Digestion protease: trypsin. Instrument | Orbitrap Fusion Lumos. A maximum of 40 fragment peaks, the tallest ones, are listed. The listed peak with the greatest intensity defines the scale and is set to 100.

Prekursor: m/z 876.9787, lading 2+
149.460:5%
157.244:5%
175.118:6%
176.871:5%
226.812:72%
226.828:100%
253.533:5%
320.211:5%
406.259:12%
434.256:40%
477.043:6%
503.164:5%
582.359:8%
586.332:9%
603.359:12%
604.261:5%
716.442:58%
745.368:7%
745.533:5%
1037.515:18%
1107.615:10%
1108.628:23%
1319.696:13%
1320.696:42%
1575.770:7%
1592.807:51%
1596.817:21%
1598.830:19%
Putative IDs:
* [TMTpro]-EPDYLDIPAFLR (high)
Elemental formula: C76[13C]7H126N16[15N]2O23; Calculated mass: 1751.9419 Da; Precursor neutral mass: 1751.943 Da; Order taken from the database: P2-D3, Y4-D6, P8-L11
Ion assignments:
149.460:5% "unknown"
157.244:5% "unknown"
175.118:6% "y1"
176.871:5% "unknown"
226.812:72% "unknown"
226.828:100% "unknown"
253.533:5% "unknown"
320.211:5% "unknown"
406.259:12% "a1"
434.256:40% "b1"
477.043:6% "unknown"
503.164:5% "unknown"
582.359:8% "unknown"
586.332:9% "y5-NH3"
603.359:12% "y5"
604.261:5% "internal PDYLD"
716.442:58% "y6"
745.368:7% "unknown"
745.533:5% "unknown"
1037.515:18% "b6"
1107.615:10% "y9"
1108.628:23% "unknown"
1319.696:13% "y11"
1320.696:42% "unknown"
1575.770:7% "unknown"
1592.807:51% "unknown"
1596.817:21% "unknown"
1598.830:19% "unknown"